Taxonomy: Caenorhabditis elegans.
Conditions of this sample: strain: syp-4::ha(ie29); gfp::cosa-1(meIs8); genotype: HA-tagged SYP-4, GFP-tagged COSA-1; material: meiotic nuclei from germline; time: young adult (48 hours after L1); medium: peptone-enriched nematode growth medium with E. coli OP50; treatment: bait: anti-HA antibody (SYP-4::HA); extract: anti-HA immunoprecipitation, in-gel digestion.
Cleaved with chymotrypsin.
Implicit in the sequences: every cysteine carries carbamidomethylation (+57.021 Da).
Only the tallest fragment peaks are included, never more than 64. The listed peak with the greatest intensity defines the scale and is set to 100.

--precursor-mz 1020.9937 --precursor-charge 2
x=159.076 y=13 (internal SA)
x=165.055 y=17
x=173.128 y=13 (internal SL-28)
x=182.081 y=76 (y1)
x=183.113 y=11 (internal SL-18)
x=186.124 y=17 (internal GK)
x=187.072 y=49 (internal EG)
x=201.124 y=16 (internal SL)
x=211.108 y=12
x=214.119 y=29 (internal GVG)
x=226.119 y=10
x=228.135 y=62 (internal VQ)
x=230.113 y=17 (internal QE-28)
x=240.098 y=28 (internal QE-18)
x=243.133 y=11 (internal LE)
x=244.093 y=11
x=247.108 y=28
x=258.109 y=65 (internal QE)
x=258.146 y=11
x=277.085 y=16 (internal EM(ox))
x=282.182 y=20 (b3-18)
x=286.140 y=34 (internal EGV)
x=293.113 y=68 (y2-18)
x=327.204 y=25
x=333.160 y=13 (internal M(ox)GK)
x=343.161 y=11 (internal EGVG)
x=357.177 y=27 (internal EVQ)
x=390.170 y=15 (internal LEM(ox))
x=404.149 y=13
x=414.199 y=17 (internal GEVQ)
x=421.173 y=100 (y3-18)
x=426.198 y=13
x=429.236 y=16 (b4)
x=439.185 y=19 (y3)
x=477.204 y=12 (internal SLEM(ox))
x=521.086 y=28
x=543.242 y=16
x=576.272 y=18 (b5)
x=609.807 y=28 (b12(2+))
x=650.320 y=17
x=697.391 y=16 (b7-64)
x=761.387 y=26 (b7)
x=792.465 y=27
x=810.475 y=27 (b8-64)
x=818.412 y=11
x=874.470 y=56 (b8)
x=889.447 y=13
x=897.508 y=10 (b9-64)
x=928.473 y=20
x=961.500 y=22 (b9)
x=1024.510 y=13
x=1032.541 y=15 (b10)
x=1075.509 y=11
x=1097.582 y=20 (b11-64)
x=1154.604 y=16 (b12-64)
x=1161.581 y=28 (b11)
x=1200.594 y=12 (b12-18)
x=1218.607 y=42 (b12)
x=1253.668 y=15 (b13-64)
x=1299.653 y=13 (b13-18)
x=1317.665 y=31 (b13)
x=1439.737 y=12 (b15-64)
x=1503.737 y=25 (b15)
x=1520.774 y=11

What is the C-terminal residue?
Y = tyrosine.

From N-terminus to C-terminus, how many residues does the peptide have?
Residue count: 19.

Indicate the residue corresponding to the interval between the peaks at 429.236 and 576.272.
The difference is 147.036, which corresponds to methionine (M) with oxidation, residue mass 147.035.

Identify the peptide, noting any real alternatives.
VSLEM(ox)GKISAEGVGEVQEY (0.99)

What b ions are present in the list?
b4, b5, b7, b8, b9, b10, b11, b12, b13 and b15.

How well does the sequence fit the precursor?
The m/z calculates to 1020.9933, so the error is +0.3 ppm.